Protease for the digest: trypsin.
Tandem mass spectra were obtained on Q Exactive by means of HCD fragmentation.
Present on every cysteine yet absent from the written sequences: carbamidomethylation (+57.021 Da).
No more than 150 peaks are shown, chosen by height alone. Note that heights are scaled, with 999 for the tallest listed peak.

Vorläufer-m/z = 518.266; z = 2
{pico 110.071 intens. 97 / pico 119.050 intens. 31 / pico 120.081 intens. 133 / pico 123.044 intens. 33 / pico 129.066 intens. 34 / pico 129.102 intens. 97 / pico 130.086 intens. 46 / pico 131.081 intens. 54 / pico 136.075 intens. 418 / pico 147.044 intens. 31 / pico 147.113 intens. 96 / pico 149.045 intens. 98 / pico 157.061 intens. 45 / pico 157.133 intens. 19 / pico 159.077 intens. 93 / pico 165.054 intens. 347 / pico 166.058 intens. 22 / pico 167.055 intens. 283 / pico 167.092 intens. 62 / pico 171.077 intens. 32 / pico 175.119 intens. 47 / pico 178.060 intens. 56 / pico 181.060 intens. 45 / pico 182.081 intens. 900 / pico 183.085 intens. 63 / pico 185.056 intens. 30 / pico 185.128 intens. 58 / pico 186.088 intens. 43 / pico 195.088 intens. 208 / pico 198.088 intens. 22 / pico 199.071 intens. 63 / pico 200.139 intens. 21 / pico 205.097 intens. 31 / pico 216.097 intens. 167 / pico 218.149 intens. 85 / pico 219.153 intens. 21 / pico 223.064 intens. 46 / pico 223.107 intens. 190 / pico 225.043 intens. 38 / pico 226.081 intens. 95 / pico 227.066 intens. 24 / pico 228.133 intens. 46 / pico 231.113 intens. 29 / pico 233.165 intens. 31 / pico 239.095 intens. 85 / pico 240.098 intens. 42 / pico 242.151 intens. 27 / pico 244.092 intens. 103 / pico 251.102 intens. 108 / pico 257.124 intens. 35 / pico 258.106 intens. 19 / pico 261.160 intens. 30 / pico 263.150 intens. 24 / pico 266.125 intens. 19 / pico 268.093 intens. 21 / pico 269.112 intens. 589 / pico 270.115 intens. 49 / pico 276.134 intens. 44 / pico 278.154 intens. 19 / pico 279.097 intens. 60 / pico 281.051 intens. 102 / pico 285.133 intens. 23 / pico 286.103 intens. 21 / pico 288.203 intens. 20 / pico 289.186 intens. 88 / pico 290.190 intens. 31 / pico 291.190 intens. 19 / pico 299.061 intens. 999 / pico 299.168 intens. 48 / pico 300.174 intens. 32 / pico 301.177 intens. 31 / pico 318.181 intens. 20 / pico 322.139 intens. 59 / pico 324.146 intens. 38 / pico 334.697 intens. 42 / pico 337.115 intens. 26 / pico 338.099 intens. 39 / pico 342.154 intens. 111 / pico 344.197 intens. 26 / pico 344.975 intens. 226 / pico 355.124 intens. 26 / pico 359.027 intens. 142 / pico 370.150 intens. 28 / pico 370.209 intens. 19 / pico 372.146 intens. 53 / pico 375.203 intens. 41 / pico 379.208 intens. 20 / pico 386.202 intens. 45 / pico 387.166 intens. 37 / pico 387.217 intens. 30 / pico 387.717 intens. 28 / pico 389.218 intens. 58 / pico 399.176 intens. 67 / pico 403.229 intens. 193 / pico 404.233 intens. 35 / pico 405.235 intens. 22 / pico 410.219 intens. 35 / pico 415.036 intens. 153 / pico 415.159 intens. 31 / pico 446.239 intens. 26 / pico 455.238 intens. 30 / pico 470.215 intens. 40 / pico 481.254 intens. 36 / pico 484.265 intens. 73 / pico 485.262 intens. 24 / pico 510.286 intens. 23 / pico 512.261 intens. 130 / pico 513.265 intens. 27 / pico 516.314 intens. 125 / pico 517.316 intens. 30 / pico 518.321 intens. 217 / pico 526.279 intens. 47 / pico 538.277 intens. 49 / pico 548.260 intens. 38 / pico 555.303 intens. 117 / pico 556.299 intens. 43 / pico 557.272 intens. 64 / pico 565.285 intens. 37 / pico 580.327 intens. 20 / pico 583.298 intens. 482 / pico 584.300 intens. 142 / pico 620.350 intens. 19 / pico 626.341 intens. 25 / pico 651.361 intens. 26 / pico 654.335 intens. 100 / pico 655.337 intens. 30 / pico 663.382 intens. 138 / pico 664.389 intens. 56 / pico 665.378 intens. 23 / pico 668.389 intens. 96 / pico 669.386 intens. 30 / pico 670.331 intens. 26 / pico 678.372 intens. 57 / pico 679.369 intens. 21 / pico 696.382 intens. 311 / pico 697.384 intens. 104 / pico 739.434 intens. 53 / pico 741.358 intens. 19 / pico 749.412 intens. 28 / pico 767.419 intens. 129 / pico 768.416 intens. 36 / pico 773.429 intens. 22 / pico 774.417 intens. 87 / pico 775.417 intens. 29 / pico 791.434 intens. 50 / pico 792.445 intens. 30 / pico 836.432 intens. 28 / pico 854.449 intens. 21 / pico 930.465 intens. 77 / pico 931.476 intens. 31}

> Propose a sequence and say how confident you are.
* GHFGLALASY	99%

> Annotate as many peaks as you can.
* 182.08 = y1
* 269.11 = y2
* 195.09 = b2
* 342.15 = b3
* 399.18 = b4
* 512.26 = b5
* 583.30 = b6
* 696.38 = b7
* 767.42 = b8
* 854.45 = b9
* 251.10 = y2-H2O
* 322.14 = y3-H2O
* 324.15 = b3-H2O
* 565.29 = b6-H2O
* 678.37 = b7-H2O
* 749.41 = b8-H2O
* 375.20 = b8-H2O^2
* 836.43 = b9-H2O
* 167.09 = a2
* 484.27 = a5
* 555.30 = a6
* 668.39 = a7
* 242.15 = int. GLA
* 318.18 = int. FGL
* 389.22 = int. FGLA
* 455.24 = int. HFGL
* 110.07 = immonium H
* 120.08 = immonium F
* 136.08 = immonium Y
* 183.09 = y1 M+1
* 270.12 = y2 M+1
* 513.27 = b5 M+1
* 584.30 = b6 M+1
* 679.37 = b7-H2O M+1
* 697.38 = b7 M+1
* 768.42 = b8 M+1